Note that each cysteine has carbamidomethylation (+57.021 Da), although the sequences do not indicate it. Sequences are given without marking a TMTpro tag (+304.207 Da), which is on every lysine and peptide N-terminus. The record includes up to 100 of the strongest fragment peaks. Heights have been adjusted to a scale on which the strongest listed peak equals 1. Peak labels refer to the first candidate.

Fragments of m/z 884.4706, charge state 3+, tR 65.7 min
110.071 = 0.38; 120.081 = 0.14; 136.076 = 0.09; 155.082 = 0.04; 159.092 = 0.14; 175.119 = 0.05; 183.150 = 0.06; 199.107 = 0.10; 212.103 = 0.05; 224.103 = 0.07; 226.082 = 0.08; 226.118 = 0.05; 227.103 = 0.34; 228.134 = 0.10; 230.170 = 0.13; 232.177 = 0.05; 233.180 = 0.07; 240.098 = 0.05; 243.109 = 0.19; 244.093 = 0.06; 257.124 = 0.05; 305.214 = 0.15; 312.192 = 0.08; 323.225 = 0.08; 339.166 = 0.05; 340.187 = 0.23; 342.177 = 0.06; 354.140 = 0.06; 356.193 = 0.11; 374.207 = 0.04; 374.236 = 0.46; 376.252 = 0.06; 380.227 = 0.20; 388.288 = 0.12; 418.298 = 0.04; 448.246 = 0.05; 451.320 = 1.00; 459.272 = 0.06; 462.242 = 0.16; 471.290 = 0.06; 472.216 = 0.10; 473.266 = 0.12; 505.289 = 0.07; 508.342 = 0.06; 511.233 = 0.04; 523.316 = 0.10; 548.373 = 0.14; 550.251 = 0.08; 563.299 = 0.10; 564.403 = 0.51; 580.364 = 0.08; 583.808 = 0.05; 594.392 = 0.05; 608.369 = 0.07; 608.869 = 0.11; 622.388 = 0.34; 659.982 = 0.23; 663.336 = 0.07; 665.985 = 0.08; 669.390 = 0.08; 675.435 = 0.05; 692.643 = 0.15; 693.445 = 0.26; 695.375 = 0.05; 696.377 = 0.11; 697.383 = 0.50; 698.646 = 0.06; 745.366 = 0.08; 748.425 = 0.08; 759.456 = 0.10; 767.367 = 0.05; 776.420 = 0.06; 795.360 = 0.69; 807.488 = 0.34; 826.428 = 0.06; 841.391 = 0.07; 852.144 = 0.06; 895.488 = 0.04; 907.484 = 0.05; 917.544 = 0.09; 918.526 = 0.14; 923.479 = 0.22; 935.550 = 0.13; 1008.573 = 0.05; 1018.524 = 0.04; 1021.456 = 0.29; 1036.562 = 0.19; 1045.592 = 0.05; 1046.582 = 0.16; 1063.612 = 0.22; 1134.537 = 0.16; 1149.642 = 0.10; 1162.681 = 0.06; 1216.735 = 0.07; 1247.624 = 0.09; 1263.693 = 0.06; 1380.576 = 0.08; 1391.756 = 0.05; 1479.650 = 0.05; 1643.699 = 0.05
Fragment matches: y1 +K 451.320 | y2 +L 564.403 | y3 +E 693.445 | y4 +N 807.488 | y5 +Q 935.550 | y6 +Q 1063.612 | y7 +V 1162.681 | b1 +S[Phospho] 472.216 | b4 +PPE 795.360 | b6 +PE 1021.456 | b7 +I 1134.537 | b8 +I 1247.624 | y3-H2O 675.435 | y5-H2O 917.544 | y5-NH3 918.526 | y5-H2O^2 459.272 | y6-H2O 1045.592 | y6-NH3 1046.582 | b2-H3PO4 471.290 | b4-H3PO4 697.383 | b6-H3PO4 923.479 | b7-H3PO4 1036.562 | b8-H3PO4 1149.642 | b9-H3PO4 1263.693 | b10-H3PO4 1391.756 | a4 767.367 | int. PE-CO 199.107 | int. NE-H2O 226.082 | int. PE 227.103 | int. IN 228.134 | int. NQ 243.109 | int. NE 244.093 | int. QQ 257.124 | int. PEI 340.187 | int. NQV 342.177 | int. INQ 356.193 | int. PPEPE 550.251 | int. PPEPEI 663.336 | int. PEIINQ 695.375 | cleaved tag 305.214
Call: S[Phospho]PPEPEIINQVQQNELK
Chance of being right: 99%
Modified residues: phosphorylation on S1
Monoisotopic mass: 2650.3864 Da
Share of listed intensity explained: 56%
Cleavages seen: 12 of 16
From protein: Phosphatidylinositide phosphatase SAC2 (INPP5F, Q9Y2H2)
Location: 1103-1119
Residues whose order the peaks leave open: P2-E4, P5-E6, N9-Q10

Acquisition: Sample organism: Homo sapiens. The protease here was trypsin. The instrument was Orbitrap Exploris 480, and the fragmentation method was HCD.